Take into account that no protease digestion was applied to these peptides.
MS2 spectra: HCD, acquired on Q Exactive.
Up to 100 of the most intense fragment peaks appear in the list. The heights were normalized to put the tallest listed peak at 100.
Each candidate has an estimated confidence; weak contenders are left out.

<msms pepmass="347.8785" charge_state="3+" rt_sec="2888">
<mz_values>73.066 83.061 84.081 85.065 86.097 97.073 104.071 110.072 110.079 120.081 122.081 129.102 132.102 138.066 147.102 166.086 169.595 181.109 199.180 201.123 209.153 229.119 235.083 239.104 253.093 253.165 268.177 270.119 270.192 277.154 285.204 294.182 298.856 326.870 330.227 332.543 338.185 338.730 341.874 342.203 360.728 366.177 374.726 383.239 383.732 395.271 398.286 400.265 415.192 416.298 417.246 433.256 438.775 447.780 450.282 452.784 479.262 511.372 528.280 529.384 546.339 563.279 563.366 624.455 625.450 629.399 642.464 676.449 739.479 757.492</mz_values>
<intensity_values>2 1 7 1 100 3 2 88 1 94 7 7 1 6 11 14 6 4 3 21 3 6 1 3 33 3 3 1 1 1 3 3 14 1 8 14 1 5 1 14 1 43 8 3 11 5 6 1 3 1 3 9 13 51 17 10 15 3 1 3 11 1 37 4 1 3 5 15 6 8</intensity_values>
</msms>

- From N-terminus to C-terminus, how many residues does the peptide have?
  8 amino acid residues.

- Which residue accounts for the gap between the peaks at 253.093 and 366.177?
  Measured gap 113.084 versus residue mass 113.084: a match to leucine or isoleucine (L/I).

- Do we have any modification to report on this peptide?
  No reportable modification.

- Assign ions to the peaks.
  y1 +F: 166.086
y2 +K: 294.182
y3 +R: 450.282
y4 +I: 563.366
y5 +L: 676.449
y5²⁺: 338.730
y6²⁺ +I: 395.271
y7²⁺ +D: 452.784
b2 +HD: 253.093
b3 +I: 366.177
b4 +L: 479.262
b6²⁺ +IR: 374.726
b7²⁺ +K: 438.775
y2-NH3: 277.154
y3-NH3: 433.256
y4-NH3: 546.339
b2-H2O: 235.083
a3: 338.185
precursor-H2O³⁺: 341.874
precursor-NH3³⁺: 342.203
internal-DI-CO: 201.123
internal-DI: 229.119
internal-IR: 270.192
internal-RK: 285.204
internal-IRK: 398.286
internal-LIRK: 511.372
immonium K-NH3: 84.081
immonium L/I: 86.097
immonium H: 110.072
immonium F: 120.081

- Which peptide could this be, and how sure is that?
  HDILIRKF [0.99]

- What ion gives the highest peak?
  mz=86.097; ion=immonium L/I; description=the immonium ion of leucine or isoleucine

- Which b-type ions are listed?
  b2, b3, b4, b6 and b7.

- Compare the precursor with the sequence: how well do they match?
  That is an error of +0.5 ppm, since the calculated m/z is 347.8783.